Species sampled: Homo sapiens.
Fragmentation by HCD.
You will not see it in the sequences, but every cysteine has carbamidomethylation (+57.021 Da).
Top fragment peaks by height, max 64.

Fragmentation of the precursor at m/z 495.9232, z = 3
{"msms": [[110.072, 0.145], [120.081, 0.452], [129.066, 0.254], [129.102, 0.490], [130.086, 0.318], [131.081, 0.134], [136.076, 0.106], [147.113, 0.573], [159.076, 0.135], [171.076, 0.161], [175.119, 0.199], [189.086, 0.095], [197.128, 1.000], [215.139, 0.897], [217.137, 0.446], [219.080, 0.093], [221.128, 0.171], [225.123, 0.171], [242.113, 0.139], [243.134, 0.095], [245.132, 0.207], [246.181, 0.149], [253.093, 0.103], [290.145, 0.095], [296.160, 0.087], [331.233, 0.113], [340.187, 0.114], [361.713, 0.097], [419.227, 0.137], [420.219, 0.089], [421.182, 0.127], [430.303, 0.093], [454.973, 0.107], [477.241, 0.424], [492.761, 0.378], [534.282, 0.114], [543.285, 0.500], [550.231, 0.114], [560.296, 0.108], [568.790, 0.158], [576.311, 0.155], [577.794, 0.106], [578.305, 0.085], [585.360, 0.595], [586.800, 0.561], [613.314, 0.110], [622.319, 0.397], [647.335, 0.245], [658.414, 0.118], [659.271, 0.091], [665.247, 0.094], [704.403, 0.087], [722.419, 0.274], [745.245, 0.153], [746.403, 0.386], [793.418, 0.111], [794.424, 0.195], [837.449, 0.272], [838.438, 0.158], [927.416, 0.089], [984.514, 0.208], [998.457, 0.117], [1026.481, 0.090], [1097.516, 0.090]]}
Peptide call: EIASTFDHPELVK (prob. 99%)
Chemical formula: C67H104N16O22 | Error: -2.2 ppm | Share of listed intensity explained: 57% | Protein: T-complex protein 1 subunit beta (CCT2, P78371) | Protein positions: 330-342 | Residues the ladder does not order: E1-I2, E10-L11
Fragment assignments: 110.07 = immonium H, 120.08 = immonium F, 129.10 = y1-H2O, 130.09 = y1-NH3, 131.08 = int. AS-CO, 147.11 = y1, 159.08 = int. AS, 171.08 = int. ST-H2O, 189.09 = int. ST, 215.14 = a2, 225.12 = b2-H2O, 243.13 = b2, 246.18 = y2, 253.09 = int. DH, 296.16 = b3-H2O, 340.19 = int. PEL, 361.71 = y6++, 419.23 = y7++, 492.76 = y8++, 534.28 = y9-H2O++, 543.29 = y9++, 577.79 = y10-H2O++, 585.36 = y5, 586.80 = y10++, 613.31 = y11-H2O++, 622.32 = y11++, 704.40 = y6-H2O, 722.42 = y6, 837.45 = y7, 984.51 = y8, 998.46 = b9